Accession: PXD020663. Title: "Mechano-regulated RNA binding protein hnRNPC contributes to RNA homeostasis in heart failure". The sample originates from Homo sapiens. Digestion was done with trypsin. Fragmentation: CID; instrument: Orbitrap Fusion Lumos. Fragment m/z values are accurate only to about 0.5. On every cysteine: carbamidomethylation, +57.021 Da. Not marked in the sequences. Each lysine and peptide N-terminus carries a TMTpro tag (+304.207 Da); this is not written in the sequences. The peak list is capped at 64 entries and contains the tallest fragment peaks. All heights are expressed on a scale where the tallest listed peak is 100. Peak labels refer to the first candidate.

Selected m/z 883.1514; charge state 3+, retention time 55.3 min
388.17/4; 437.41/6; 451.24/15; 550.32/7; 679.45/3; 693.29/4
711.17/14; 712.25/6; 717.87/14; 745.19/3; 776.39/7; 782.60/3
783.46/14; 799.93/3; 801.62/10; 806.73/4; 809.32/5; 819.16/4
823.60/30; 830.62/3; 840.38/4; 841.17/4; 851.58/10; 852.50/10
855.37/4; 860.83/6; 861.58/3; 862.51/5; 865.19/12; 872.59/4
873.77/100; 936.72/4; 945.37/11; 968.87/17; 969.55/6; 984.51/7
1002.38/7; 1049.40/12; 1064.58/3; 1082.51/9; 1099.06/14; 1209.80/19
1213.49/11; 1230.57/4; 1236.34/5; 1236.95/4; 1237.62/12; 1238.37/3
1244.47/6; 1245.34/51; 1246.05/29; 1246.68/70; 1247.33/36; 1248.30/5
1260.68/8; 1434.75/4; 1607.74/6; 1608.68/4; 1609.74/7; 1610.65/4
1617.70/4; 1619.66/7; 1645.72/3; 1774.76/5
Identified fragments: 451.24 = y(1) +K, 550.32 = y(2) +V, 679.45 = y(3) +E, 776.39 = y(4) +P, 1002.38 = y(6) +EP, 1434.75 = y(7) +K, 717.87 = y(7) 2+, 783.46 = y(8) 2+ +M, 968.87 = y(11) 2+ +YAH, 711.17 = b(4), 945.37 = b(6) +YA, 1082.51 = b(7) +H, 1213.49 = b(8) +M, 1645.72 = b(9) +K, 823.60 = b(9) 2+, 1774.76 = b(10) +E, 936.72 = b(11) 2+ +P, 1049.40 = b(13) 2+ +PE, 1099.06 = b(14) 2+ +V, 855.37 = y(5)-H2O, 984.51 = y(6)-H2O, 693.29 = b(4)-H2O, 712.25 = b(4) 13C
Matches:
1. GFSDYAHMKEPPEVK | 0.99
Mods: only the fixed ones
Precursor mass error: +1.0 ppm
Bond coverage: 10 of 14
Neutral mass: 2646.432 Da